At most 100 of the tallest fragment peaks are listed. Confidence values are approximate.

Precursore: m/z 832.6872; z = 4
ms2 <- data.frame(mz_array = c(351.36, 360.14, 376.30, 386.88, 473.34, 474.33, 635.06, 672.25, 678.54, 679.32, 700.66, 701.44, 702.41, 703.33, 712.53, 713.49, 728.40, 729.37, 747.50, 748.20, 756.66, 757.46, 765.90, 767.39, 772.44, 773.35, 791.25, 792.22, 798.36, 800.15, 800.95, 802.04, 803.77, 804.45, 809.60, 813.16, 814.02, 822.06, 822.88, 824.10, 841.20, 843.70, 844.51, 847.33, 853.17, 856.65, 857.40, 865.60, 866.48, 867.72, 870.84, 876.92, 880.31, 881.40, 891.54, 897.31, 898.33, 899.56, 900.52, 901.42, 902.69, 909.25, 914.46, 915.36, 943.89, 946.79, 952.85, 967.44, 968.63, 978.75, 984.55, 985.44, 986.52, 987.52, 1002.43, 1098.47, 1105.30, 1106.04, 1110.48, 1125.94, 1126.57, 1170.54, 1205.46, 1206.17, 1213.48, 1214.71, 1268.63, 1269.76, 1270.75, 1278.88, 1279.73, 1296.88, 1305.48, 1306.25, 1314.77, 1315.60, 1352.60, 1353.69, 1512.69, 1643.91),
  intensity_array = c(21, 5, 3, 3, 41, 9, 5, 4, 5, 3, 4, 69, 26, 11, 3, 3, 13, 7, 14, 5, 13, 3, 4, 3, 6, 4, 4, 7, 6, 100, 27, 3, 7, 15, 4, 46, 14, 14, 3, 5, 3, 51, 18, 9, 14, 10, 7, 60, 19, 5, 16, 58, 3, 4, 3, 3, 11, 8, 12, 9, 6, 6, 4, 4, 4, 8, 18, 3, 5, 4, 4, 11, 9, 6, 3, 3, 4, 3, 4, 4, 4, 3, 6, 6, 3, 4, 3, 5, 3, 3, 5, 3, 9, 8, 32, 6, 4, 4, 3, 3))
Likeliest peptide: YTLPPGVDPTQVSSSLSPEGTLTVEAPMPK[TMT6plex], probability 0.90
Modifications: a TMT 6/10/11-plex tag on K30
Formula: C145[13C]4H240N33[15N]O49S
Calculated monoisotopic mass: 3326.7159 Da
Matched intensity: 46%
Bond coverage: 9 of 29
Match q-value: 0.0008
Protein match: Heat shock protein beta-1 (HSPB1, P04792)
Species: Homo sapiens
Residues whose order the peaks leave open: Y1-V7, D8-V12, S13-L16, P18-T21, L22-E25, P27-M28
Assignments:
y4^2: 351.36
y1: 376.30
y2: 473.34
y2 13C: 474.33
y4: 701.44
y4 13C: 702.41
b7: 728.40
b7 13C: 729.37
b15-H2O^2: 756.66
y5: 772.44
y5 13C: 773.35
y13^2: 800.15
b16-H2O^2: 813.16
b16^2: 822.06
y14^2 or b8: 843.70
b17-H2O^2: 856.65
b17^2: 865.60
y9: 1214.71
b12: 1268.63
b26-H2O^2: 1305.48

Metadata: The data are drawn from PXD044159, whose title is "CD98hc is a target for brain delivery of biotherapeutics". Sample from Homo sapiens. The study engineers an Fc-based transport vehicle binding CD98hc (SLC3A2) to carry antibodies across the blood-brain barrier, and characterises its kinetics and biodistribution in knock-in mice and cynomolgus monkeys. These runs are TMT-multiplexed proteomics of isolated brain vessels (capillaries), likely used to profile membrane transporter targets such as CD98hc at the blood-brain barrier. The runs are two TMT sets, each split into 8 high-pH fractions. Proteolysis: trypsin. Spectra were recorded on Orbitrap Fusion using CID fragmentation. The fragment scans are low resolution (about ±0.5 m/z).